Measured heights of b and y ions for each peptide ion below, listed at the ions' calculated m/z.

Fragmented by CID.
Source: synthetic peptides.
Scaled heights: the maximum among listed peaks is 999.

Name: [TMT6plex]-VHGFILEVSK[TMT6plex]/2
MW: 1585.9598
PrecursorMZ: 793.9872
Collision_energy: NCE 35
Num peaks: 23
329.239 500 b1
376.276 999 y1
402.755 17 y5(2+)
463.308 551 y2
466.298 327 b2
513.303 34 b7(2+)
523.319 207 b3
561.342 34 y8(2+)
562.376 740 y3
606.353 17 b9(2+)
629.871 500 y9(2+)
670.387 603 b4
691.419 689 y4
783.471 379 b5
804.503 655 y5
896.556 155 b6
917.587 586 y6
1025.598 672 b7
1064.655 241 y7
1121.677 947 y8
1124.667 327 b8
1211.699 121 b9
1258.736 879 y9

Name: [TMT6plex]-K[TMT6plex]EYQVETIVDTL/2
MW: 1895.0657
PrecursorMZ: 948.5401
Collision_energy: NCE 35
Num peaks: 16
587.428 10 b1
618.355 150 b6(2+)
661.377 10 y6
668.879 260 b7(2+)
716.471 250 b2
725.421 320 b8(2+)
774.956 440 b9(2+)
832.469 999 b10(2+)
879.534 10 b3
882.993 230 b11(2+)
1007.593 30 b4
1106.661 50 b5
1235.704 50 b6
1336.751 30 b7
1449.835 30 b8
1548.904 10 b9

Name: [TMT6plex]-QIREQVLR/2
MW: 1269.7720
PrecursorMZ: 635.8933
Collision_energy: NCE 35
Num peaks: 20
258.169 19 y4(2+)
288.203 58 y2
322.690 19 y5(2+)
358.229 211 b1
378.732 58 b4(2+)
387.271 77 y3
400.741 38 y6(2+)
442.761 173 b5(2+)
457.283 115 y7(2+)
471.313 211 b2
492.295 269 b6(2+)
515.330 615 y4
548.837 557 b7(2+)
644.373 173 y5
756.457 423 b4
800.474 58 y6
884.515 77 b5
913.558 77 y7
983.584 154 b6
1096.668 999 b7

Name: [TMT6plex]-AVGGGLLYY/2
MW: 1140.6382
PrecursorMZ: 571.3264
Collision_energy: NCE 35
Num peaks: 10
182.081 67 y1
345.145 433 y2
400.276 67 b2
457.297 33 b3
458.229 133 y3
514.319 200 b4
684.424 133 b6
685.356 33 y6
797.508 999 b7
960.572 166 b8

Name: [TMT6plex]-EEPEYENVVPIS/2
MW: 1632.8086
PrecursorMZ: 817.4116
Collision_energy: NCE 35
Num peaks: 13
316.187 430 y3
415.255 90 y4
488.255 10 b2
514.324 20 y5
585.308 10 b3
628.366 60 y6
714.351 160 b4
757.409 30 y7
877.414 20 b5
1006.457 40 b6
1120.500 30 b7
1219.568 140 b8
1318.636 999 b9

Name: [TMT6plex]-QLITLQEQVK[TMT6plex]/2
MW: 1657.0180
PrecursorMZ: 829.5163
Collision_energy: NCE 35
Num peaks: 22
358.229 559 b1
376.276 599 y1
430.756 20 y5(2+)
471.313 679 b2
475.344 220 y2
487.298 120 y6(2+)
584.397 819 b3
594.363 20 y8(2+)
603.403 420 y3
650.906 20 y9(2+)
685.445 460 b4
732.445 340 y4
798.529 320 b5
860.504 320 y5
926.587 300 b6
973.588 360 y6
1055.630 380 b7
1074.636 999 y7
1183.688 260 b8
1187.720 460 y8
1282.757 360 b9
1300.804 500 y9

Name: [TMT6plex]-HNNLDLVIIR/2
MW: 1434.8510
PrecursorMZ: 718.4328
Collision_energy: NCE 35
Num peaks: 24
288.203 20 y2
307.223 10 y5(2+)
367.229 100 b1
401.287 50 y3
412.217 210 b5(2+)
468.759 290 b6(2+)
481.272 60 b2
500.355 30 y4
518.293 170 b7(2+)
535.322 20 y9(2+)
574.835 30 b8(2+)
595.315 60 b3
613.440 999 y5
631.377 20 b9(2+)
708.399 40 b4
728.466 60 y6
823.426 909 b5
841.551 40 y7
936.510 70 b6
955.594 70 y8
1035.578 170 b7
1069.636 220 y9
1148.662 110 b8
1261.747 140 b9

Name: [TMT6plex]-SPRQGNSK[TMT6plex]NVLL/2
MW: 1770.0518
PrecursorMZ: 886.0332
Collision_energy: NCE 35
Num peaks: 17
317.202 40 b1
570.356 50 b3
601.359 10 y9(2+)
657.388 100 b8(2+)
698.415 20 b4
714.410 450 b9(2+)
727.936 130 y11(2+)
755.436 280 b5
763.944 699 b10(2+)
815.555 30 y5
820.486 999 b11(2+)
869.479 160 b6
902.587 30 y6
956.511 10 b7
1073.652 30 y8
1201.710 30 y9
1454.864 50 y11

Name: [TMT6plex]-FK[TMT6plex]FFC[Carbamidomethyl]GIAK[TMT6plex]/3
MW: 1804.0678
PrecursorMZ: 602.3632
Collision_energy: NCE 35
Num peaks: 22
188.642 10 y1(2+)
367.752 300 b2(2+)
376.276 350 y1
377.239 150 b1
389.228 20 y5(2+)
441.286 539 b3(2+)
447.313 999 y2
462.762 30 y6(2+)
514.820 989 b4(2+)
560.397 180 y3
594.836 629 b5(2+)
617.418 569 y4
623.346 889 b6(2+)
679.888 959 b7(2+)
714.926 669 y8(2+)
777.449 519 y5
881.565 50 b3
924.517 160 y6
1028.633 80 b4
1071.586 100 y7
1358.770 60 b7
1429.807 30 b8

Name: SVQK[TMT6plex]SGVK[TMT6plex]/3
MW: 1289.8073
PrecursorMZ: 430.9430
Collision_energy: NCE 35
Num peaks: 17
187.108 120 b2
188.642 20 y1(2+)
266.686 10 y3(2+)
310.202 70 y4(2+)
315.166 90 b3
336.716 390 b4(2+)
376.276 999 y1
380.232 280 b5(2+)
408.742 659 b6(2+)
458.277 679 b7(2+)
475.344 440 y2
488.831 310 y5(2+)
532.366 390 y3
552.861 400 y6(2+)
602.395 30 y7(2+)
619.398 320 y4
672.424 20 b4

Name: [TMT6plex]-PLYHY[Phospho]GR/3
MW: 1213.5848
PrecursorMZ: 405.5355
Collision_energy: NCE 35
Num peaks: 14
175.119 50 y1
232.140 140 y2
306.618 949 y4(2+)
327.223 30 b1
370.718 300 b4(2+)
388.150 310 y5(2+)
440.307 629 b2
475.170 999 y3
492.233 150 b5(2+)
520.744 100 b6(2+)
603.370 819 b3
612.229 370 y4
740.429 30 b4
775.292 40 y5